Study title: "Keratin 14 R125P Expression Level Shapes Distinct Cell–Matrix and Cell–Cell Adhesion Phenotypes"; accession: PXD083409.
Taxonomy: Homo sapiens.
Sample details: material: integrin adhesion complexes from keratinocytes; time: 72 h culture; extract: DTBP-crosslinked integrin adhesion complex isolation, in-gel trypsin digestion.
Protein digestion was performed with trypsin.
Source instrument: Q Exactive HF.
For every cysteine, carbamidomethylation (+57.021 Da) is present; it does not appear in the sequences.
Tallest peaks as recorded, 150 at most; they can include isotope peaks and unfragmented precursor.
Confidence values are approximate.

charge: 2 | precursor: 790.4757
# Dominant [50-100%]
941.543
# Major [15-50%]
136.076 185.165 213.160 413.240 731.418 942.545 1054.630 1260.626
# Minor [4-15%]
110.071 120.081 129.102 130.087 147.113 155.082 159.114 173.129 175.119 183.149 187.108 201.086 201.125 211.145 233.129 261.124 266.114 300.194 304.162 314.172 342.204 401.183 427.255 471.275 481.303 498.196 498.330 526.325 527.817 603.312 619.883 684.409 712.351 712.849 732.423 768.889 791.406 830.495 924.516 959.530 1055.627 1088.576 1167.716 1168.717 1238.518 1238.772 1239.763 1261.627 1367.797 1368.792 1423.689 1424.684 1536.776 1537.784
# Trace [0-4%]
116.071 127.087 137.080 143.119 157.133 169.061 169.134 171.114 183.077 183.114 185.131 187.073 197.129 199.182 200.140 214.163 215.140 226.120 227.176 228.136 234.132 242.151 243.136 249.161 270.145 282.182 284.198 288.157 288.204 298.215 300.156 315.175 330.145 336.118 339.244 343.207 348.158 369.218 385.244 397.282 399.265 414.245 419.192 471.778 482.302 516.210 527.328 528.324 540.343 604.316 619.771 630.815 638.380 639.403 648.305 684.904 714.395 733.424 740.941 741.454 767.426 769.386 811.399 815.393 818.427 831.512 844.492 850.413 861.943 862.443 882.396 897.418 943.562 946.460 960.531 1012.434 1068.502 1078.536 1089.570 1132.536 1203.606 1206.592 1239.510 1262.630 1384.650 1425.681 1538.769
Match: VLEALLPLKGLEER
Assignment confidence: very high
Other candidates: none in contention
Modified residues: none; Formula: C72H126N18O21; Calculated mass: 1578.9345 Da; Share of listed intensity explained: 48%; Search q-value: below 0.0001; From protein: Fatty acid synthase (FASN, P49327); Organism: Homo sapiens; Order not fixed by the main ion series: L8-K9, G10-E12
Peak annotations: 175.119 = y1 +R, 304.162 = y2 +E, 603.312 = y5 +GLE, 844.492 = y7 +LK, 941.543 = y8 +P, 471.275 = y8^2, 1054.630 = y9 +L, 527.817 = y9^2, 1167.716 = y10 +L, 619.883 = y11^2 +A, 1367.797 = y12 +E, 740.941 = y13^2 +L, 213.160 = b2 +VL, 342.204 = b3 +E, 413.240 = b4 +A, 526.325 = b5 +L, 639.403 = b6 +L, 924.516 = y8-NH3, 185.165 = a2, 385.244 = a4, 498.330 = a5, 143.119 = internal GL-CO, 171.114 = internal GL, 183.077 = internal EA-H2O, 183.149 = internal LP-CO, 199.182 = internal LL-CO, 201.086 = internal EA, 211.145 = internal LP, 215.140 = internal LE-CO, 227.176 = internal LL, 243.136 = internal LE, 298.215 = internal ALL, 300.156 = internal GLE, 314.172 = internal LEA, 427.255 = internal LEAL, 214.163 = b2+i, 315.175 = internal LEA+i, 343.207 = b3+i, 414.245 = b4+i, 471.778 = y8^2+i, 527.328 = b5+i, 528.324 = y9^2+i, 604.316 = y5+i, 942.545 = y8+i, 1055.627 = y9+i, 1168.717 = y10+i, 1368.792 = y12+i